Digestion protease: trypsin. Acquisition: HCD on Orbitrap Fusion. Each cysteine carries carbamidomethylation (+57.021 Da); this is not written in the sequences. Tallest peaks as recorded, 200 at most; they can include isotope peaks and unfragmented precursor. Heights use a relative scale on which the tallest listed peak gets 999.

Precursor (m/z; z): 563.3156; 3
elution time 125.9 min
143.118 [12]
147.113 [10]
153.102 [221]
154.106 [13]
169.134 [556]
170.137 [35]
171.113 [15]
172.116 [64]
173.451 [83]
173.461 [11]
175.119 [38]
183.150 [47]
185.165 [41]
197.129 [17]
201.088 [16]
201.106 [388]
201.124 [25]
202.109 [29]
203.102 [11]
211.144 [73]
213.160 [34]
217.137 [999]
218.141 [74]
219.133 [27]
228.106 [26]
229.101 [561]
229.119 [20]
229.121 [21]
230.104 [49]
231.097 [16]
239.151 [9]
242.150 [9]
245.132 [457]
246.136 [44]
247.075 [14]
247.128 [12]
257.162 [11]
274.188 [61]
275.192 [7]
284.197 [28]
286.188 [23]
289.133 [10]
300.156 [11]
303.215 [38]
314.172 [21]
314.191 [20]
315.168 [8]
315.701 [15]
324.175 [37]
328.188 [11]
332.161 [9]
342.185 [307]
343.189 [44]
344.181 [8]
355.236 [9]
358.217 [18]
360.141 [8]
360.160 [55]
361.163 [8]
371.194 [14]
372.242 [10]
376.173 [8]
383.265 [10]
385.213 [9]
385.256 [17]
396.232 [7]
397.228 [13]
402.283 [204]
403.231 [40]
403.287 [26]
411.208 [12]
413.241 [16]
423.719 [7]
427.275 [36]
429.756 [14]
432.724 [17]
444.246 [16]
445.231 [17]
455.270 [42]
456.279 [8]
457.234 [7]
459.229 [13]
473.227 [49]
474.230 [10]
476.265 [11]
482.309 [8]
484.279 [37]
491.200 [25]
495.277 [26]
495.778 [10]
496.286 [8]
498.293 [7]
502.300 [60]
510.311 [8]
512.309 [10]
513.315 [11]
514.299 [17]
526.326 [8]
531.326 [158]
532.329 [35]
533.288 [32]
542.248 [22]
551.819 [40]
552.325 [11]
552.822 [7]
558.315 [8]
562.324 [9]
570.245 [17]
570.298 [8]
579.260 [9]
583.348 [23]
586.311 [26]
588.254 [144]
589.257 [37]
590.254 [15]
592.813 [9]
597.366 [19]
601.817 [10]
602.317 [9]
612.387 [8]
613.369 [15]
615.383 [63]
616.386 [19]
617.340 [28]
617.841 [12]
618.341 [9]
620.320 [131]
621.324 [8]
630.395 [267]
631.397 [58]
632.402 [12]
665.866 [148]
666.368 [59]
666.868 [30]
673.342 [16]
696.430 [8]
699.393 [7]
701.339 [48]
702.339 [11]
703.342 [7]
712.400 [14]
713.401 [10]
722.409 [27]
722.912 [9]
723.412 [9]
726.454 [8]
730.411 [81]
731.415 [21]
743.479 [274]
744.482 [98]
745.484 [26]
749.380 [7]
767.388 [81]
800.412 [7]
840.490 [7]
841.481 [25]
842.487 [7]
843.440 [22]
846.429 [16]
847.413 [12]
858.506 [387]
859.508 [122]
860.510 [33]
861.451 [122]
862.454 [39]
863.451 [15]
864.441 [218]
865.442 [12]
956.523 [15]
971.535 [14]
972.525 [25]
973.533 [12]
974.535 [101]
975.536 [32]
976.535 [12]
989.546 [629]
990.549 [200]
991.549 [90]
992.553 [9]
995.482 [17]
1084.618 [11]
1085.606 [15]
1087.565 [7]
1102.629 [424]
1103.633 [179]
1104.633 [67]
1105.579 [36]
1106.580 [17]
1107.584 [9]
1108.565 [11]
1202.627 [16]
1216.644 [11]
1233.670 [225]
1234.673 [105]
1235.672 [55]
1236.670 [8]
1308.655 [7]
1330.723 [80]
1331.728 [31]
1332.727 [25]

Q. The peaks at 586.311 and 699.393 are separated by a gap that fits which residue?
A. A difference of 113.082 is observed; it matches leucine or isoleucine (L/I), residue mass 113.084.

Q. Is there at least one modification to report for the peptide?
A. No, none.

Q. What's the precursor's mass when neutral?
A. Evaluating 3 × (m/z − 1.00728) gives 1686.925 Da.

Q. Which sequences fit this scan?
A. IMLPMIMDIVEVRK (confidence 0.99)

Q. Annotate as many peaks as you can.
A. [(217.137, "a2"), (989.546, "y8"), (229.101, "internal-PM"), (245.132, "b2"), (1102.629, "y9"), (201.106, "internal-PM-CO"), (858.506, "y7"), (342.185, "internal-MLP"), (743.479, "y6"), (630.395, "y5"), (1233.670, "y10"), (402.283, "y3"), (990.549, "y8 M+1"), (1103.633, "y9 M+1"), (531.326, "y4"), (665.866, "y11++"), (588.254, "internal-PMIMD"), (859.508, "y7 M+1"), (1234.673, "y10 M+1"), (744.482, "y6 M+1"), (991.549, "y8 M+2"), (1330.723, "y11"), (218.141, "a2 M+1"), (211.144, "internal-LP"), (1104.633, "y9 M+2"), (666.368, "y11++ M+1"), (631.397, "y5 M+1"), (1235.672, "y10 M+2"), (360.160, "internal-IMD"), (473.227, "internal-MLPM"), (230.104, "internal-PM M+1"), (701.339, "internal-PMIMDI"), (183.150, "internal-LP-CO"), (343.189, "internal-MLP M+1"), (246.136, "b2 M+1"), (455.270, "b4"), (551.819, "y9++"), (303.215, "y2"), (589.257, "internal-PMIMD M+1"), (427.275, "a4"), (532.329, "y4 M+1"), (860.510, "y7 M+2"), (1331.728, "y11 M+1"), (666.868, "y11++ M+2"), (202.109, "internal-PM-CO M+1"), (617.340, "y10++"), (722.409, "y12++"), (403.287, "y3 M+1"), (586.311, "b5"), (495.277, "y8++"), (745.484, "y6 M+2"), (491.200, "internal-MIMD"), (841.481, "y7-NH3"), (972.525, "y8-NH3"), (1332.727, "y11 M+2"), (201.124, "internal-DI-CO"), (286.188, "y2-NH3"), (229.119, "internal-DI"), (358.217, "b3"), (385.256, "y3-NH3"), (514.299, "y4-NH3"), (444.246, "y11+++"), (315.701, "y5++"), (613.369, "y5-NH3"), (1085.606, "y9-NH3"), (590.254, "internal-PMIMD M+2"), (971.535, "y8-H2O"), (247.075, "internal-MD"), (429.756, "y7++"), (459.229, "internal-MDIV"), (973.533, "y8-NH3 M+1"), (632.402, "y5 M+2"), (617.841, "y10++ M+1"), (513.315, "y4-H2O"), (552.325, "y9++ M+1"), (1084.618, "y9-H2O"), (1216.644, "y10-NH3"), (257.162, "y4-H2O++"), (702.339, "internal-PMIMDI M+1"), (328.188, "internal-DIV"), (474.230, "internal-MLPM M+1"), (372.242, "y6++"), (495.778, "y8++ M+1"), (147.113, "y1"), (992.553, "y8 M+3"), (723.412, "y12++ M+2"), (722.912, "y12++ M+1"), (618.341, "y10++ M+2"), (1236.670, "y10 M+3"), (726.454, "y6-NH3"), (612.387, "y5-H2O"), (376.173, "internal-MIM"), (558.315, "a5"), (361.163, "internal-IMD M+1"), (699.393, "b6"), (840.490, "y7-H2O"), (842.487, "y7-NH3 M+1"), (552.822, "y9++ M+2"), (703.342, "internal-PMIMDI M+2"), (457.234, "internal-DIVE")]
Probable co-eluting peptide: VLAVAELMPFSGGLMR (3+, m/z 564.30): y1 175.119, b2 213.160, b3 284.197, b4 383.265, y4 476.265, y5 533.288, b6 583.348, y6 620.320, b7 696.430, y7 767.388, y8 864.441, y9 995.482, y10 1108.565, y12 1308.655